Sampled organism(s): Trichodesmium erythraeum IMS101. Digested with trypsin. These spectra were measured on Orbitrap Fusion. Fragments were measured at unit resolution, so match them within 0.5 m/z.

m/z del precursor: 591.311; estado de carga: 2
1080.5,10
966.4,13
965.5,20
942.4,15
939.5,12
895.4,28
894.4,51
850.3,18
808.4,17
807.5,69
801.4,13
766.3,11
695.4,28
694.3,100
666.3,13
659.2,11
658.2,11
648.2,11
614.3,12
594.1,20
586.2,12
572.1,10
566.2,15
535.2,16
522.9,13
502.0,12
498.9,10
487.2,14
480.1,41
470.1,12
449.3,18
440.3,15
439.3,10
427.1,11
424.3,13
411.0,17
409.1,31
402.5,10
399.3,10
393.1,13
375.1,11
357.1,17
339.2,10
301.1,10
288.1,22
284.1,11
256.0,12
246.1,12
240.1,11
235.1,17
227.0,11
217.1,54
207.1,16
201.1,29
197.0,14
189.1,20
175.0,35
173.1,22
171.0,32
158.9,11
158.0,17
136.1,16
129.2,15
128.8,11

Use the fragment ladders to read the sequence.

Taking the precursor at m/z 591.311 with its charge of 2+, we get a neutral mass of 1180.607 Da.

y ladder (C-terminus first), start = water + proton (19.018):
y1 175.0: +156.0 = R
y2 246.1: +71.1 = A
y3 409.1: +163.0 = Y
y4 480.1: +71.0 = A
y6 694.3: +214.2 = maybe D + V, or L/I + T; order not shown
y7 807.5: +113.2 = L/I
y8 894.4: +86.9 = S
y9 965.5: +71.1 = A
y10 1080.5: +115.0 = D
Taking the last y ion from MH+ leaves 101.1 = T

Start at 1.007 (a proton) and follow the b series from the N-terminus:
b2 217.1: +216.1 = maybe D + T, or E + S; order not shown
b3 288.1: +71.0 = A
b4 375.1: +87.0 = S

That gives TDASL<gap 214.2>AYAR; these steps do not settle the rest. Any L could be I.

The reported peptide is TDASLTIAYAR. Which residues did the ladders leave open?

TI accounts for the 214.2 gap (calc. 214.132).
Whole peptide: calculated 1180.609 Da, measured 1180.607.

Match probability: 0.99
Identified fragments:
136.1 → imm(Y)
158.0 → y1-NH3
175.0 → y1
189.1 → a2
217.1 → b2
246.1 → y2
288.1 → b3
357.1 → b4-H2O
375.1 → b4
409.1 → y3
470.1 → b5-H2O
480.1 → y4
694.3 → y6
695.4 → y6 M+1
807.5 → y7
808.4 → y7 M+1
894.4 → y8
895.4 → y8 M+1
965.5 → y9
966.4 → y9 M+1
1080.5 → y10